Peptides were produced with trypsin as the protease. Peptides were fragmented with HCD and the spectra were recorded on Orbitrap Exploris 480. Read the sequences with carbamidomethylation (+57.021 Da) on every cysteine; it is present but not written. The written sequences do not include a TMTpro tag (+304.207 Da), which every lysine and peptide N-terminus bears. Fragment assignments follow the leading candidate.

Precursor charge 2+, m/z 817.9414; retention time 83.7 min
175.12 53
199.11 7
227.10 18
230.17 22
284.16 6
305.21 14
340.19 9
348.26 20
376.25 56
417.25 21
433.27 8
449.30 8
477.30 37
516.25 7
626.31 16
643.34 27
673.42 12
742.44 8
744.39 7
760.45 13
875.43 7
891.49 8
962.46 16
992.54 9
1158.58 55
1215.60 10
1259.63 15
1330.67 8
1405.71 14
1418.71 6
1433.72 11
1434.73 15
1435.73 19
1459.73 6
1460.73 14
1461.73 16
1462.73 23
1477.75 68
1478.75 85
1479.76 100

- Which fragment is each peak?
  376.25: b1
1158.58: y10
175.12: y1
477.30: b2
643.34: y5
417.25: y3
348.26: a1
227.10: internal-PE
962.46: y8
626.31: y5-NH3
1259.63: y11
305.21: whole tag
760.45: b5
673.42: b4
992.54: b7
340.19: internal-PEI
449.30: a2
891.49: b6
742.44: b5-H2O
875.43: y7
744.39: y6
516.25: internal-PVSMT
199.11: internal-TP
284.16: internal-PVS

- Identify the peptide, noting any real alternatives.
  ATPVSMTPEIER
Reliability: 99%
Other candidates: none

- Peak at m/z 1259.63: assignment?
  The signal at m/z 1259.63 corresponds to y11, namely the last 11 residues (TPVSMTPEIER), charge 1+.

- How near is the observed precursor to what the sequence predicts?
  The computed m/z is 817.9408; the error is therefore +0.8 ppm.

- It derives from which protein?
  Nebulette (NEBL, O76041), residues 664 to 675.

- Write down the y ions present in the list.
  y1, y3, y5, y6, y7, y8, y10 and y11.